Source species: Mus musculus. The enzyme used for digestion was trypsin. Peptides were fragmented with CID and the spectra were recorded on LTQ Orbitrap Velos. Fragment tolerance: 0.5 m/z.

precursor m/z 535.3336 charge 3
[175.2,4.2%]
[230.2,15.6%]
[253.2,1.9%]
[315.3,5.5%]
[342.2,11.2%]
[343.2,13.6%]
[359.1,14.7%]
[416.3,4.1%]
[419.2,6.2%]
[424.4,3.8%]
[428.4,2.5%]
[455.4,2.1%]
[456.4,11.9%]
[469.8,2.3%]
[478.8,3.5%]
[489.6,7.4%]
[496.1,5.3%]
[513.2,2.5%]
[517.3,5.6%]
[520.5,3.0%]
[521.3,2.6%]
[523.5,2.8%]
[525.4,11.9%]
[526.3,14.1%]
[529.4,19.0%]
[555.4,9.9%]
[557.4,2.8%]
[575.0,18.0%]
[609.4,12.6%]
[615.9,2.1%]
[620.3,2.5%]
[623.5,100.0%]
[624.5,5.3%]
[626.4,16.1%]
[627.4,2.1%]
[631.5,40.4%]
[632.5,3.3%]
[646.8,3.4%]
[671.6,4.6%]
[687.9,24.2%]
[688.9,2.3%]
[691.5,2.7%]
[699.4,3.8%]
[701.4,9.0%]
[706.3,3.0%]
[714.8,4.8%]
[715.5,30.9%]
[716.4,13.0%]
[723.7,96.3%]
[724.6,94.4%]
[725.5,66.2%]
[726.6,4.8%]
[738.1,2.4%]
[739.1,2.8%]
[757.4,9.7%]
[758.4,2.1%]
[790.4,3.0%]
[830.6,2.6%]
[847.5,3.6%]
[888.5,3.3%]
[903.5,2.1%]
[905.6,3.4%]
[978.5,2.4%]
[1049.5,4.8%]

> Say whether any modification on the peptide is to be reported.
Yes. Reportable: a TMT 6/10/11-plex tag on the N-terminus and a TMT 6/10/11-plex tag on K7.

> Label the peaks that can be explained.
m/z 175.2: y1 +R
m/z 716.4: y4 +K[+229.1629]PS
m/z 847.5: y5 +M
m/z 424.4: y5++
m/z 978.5: y6 +M
m/z 1049.5: y7 +A
m/z 525.4: y7++
m/z 575.0: y8++ +V
m/z 631.5: y9++ +I
m/z 343.2: b1 +[+229.1629]-L
m/z 456.4: b2 +I
m/z 555.4: b3 +V
m/z 626.4: b4 +A
m/z 757.4: b5 +M
m/z 888.5: b6 +M
m/z 623.5: b7++ +K[+229.1629]
m/z 715.5: b9++ +PS
m/z 342.2: y3-NH3
m/z 699.4: y4-NH3
m/z 609.4: b4-NH3
m/z 315.3: a1
m/z 428.4: a2
m/z 359.1: y3 or y4++
m/z 529.4: prec-H2O+++
m/z 627.4: b4 M+1
m/z 758.4: b5 M+1

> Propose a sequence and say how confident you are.
[+229.1629]-LIVAMMK[+229.1629]PSR, confident

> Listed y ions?
y1, y4, y5, y6, y7, y8 and y9.

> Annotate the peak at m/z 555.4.
The ion b3 accounts for m/z 555.4: the first 3 residues (LIV), charge 1+.